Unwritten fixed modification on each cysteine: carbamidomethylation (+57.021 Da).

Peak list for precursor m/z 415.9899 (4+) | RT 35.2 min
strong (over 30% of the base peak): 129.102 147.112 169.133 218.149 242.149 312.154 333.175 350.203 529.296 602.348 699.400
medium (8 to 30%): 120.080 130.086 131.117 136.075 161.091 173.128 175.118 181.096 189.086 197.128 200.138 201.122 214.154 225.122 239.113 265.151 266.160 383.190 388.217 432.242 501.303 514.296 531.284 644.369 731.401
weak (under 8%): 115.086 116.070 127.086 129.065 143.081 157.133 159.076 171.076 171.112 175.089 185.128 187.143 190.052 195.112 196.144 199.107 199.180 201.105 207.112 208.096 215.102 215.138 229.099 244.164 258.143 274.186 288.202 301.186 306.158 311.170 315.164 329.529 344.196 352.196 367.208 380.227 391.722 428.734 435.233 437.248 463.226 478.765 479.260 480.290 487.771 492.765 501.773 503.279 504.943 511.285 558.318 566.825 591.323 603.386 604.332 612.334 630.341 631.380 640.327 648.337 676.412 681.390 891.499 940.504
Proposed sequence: LQLTHKPVNTPVDAK
Certainty: 99%
Also possible: none found
Formula: C74H125N21O22
Calculated mass: 1659.9308 Da
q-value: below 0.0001
Measured neutral mass: 1659.930 Da
What each peak is: 147.11 = y1 +K, 218.15 = y2 +A, 333.18 = y3 +D, 432.24 = y4 +V, 529.30 = y5 +P, 265.15 = y5(2+), 630.34 = y6 +T, 940.50 = y9 +PVN, 242.15 = b2 +LQ, 566.83 = b10(2+), 129.10 = y1-H2O, 130.09 = y1-NH3, 200.14 = y2-H2O, 201.12 = y2-NH3, 315.16 = y3-H2O, 511.29 = y5-H2O, 612.33 = y6-H2O, 225.12 = b2-NH3, 214.15 = a2, 311.17 = internal-PVN, 312.15 = internal-PVD, 352.20 = internal-LTH, 367.21 = internal-THK, 383.19 = internal-PVDA, 480.29 = internal-LTHK
Another precursor seems to contribute: MPTISGPK, charge 2, m/z 415.73; its peaks: 229.10 = b2, 244.16 = y2, 301.19 = y3, 388.22 = y4, 501.30 = y5, 602.35 = y6, 699.40 = y7

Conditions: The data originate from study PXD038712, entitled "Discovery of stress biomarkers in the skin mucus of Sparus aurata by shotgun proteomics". Taxon: Sparus aurata. Recorded for this sample: material: skin mucus; treatment: hypoxia. Cleaved with trypsin. Instrument: Q Exactive.